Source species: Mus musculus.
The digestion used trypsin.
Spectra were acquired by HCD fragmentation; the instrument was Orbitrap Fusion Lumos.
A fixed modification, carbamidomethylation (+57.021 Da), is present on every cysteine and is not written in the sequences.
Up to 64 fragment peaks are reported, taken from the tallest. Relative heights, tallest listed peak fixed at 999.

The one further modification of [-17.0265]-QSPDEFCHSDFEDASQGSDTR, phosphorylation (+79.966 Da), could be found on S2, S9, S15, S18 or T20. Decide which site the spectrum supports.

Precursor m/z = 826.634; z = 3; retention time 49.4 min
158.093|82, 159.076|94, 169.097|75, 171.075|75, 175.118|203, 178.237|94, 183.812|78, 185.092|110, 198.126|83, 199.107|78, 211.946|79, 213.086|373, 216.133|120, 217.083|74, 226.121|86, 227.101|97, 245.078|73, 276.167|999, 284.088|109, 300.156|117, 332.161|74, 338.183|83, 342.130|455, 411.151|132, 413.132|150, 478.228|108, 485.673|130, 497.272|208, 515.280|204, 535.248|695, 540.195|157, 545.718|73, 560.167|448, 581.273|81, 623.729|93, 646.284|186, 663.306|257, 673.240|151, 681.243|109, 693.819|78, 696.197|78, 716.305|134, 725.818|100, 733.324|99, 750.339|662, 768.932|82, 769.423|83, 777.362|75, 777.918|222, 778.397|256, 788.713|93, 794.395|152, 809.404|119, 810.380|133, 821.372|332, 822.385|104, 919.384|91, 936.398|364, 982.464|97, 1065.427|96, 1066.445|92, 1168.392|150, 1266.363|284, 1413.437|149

It sits on S9: [-17.0265]-QSPDEFCHS[+79.9663]DFEDASQGSDTR. The ions y7 at 750.339, y8 at 821.372 and y9 at 936.398 fit S9 and not S15. What is seen for b4 at 411.151 and b5 at 540.195 fits S9 and does not fit S2. The fragment evidence, y5 at 535.248, y7 at 750.339 and y9 at 936.398, agrees with S9 but not with S18.

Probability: 0.98
Marked peaks: 276.167 y2, 535.248 y5, 750.339 y7, 342.130 internal-PDE, 213.086 internal-PD, 936.398 y9, 821.372 y8, 1266.363 b10, 663.306 y6, 175.118 y1, 646.284 y6-17, 540.195 b5, 1168.392 b10-98, 1413.437 b11, 411.151 b4, 185.092 internal-SP, 478.228 y4, 733.324 y7-17, 1065.427 y10, 159.076 internal-AS, 919.384 y9-17, 158.093 y1-17, 171.075 a2, 332.161 y6^2+, 217.083 internal-DT, 245.078 internal-DE